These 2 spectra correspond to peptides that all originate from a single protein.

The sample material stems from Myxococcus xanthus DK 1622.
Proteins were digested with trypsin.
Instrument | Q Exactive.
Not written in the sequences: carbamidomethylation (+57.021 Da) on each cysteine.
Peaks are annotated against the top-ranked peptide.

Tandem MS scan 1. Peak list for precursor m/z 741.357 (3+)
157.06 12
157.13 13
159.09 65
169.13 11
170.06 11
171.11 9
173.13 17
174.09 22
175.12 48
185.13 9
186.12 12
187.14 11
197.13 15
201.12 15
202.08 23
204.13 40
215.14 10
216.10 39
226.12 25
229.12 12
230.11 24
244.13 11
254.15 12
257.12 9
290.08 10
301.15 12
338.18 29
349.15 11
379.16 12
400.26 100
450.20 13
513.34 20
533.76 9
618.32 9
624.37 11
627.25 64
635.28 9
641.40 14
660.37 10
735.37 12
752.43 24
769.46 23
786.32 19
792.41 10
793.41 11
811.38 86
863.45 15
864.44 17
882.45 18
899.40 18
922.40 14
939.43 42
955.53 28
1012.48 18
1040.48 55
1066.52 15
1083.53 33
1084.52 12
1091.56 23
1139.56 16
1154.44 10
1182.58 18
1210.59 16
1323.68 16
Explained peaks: 811.38 -> y6, 627.25 -> y4, 1040.48 -> y8, 175.12 -> y1, 939.43 -> y7, 1083.53 -> b10, 338.18 -> y2, 230.11 -> internal TQ, 202.08 -> b2, 174.09 -> a2, 786.32 -> b7, 1012.48 -> b9, 899.40 -> b8, 1182.58 -> b11, 173.13 -> internal VT-CO, 1323.68 -> y11, 1139.56 -> y9, 1210.59 -> y10, 201.12 -> internal VT, 922.40 -> y7-NH3, 157.13 -> internal LA-CO, 450.20 -> b8 2+, 301.15 -> internal TQA, 349.15 -> b3, 290.08 -> internal CE, 171.11 -> internal AV, 533.76 -> b10-NH3 2+, 185.13 -> internal LA
Possible identities: {"NSFNEGHILAVTQAICEYR": "99%"}

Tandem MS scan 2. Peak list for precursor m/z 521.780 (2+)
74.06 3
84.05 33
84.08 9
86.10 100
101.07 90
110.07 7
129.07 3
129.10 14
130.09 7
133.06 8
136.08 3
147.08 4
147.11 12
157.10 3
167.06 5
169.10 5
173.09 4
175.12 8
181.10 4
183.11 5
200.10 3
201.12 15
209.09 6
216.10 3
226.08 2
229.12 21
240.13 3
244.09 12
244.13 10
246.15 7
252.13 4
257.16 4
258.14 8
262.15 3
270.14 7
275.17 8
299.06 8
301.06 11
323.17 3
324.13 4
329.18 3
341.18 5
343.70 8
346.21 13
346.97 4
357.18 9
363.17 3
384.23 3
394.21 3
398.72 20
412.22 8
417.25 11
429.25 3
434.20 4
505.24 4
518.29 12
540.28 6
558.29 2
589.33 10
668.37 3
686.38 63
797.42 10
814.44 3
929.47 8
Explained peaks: 86.10 -> imm. L/I, 101.07 -> imm. Q, 686.38 -> y7, 84.05 -> imm. Q-NH3, 229.12 -> b2, 398.72 -> y8-H2O 2+, 201.12 -> a2, 129.10 -> y1-H2O, 346.21 -> y3, 244.09 -> internal DQ, 147.11 -> y1, 518.29 -> y5, 417.25 -> y4, 244.13 -> internal ATA, 797.42 -> y8-NH3, 589.33 -> y6, 357.18 -> b3, 84.08 -> imm. K-NH3, 275.17 -> y2, 929.47 -> y9, 412.22 -> internal PATAA, 343.70 -> y7 2+, 258.14 -> y2-NH3, 270.14 -> internal PAT, 130.09 -> y1-NH3, 540.28 -> internal PATAAQ, 169.10 -> internal PA, 341.18 -> internal PATA, 173.09 -> internal AT, 252.13 -> internal PAT-H2O, 257.16 -> y2-H2O, 200.10 -> internal AQ, 74.06 -> imm. T, 329.18 -> a3, 814.44 -> y8, 216.10 -> internal DQ-CO
Possible identities: {"IDQPATAAQK": "99%"}

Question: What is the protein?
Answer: Phosphoglucomutase (pgm, Q1D2S8).

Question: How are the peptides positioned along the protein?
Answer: NSFNEGHILAVTQAICEYR (53-71), IDQPATAAQK (447-456).

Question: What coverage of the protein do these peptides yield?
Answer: 5%, that is 29 of 545 residues.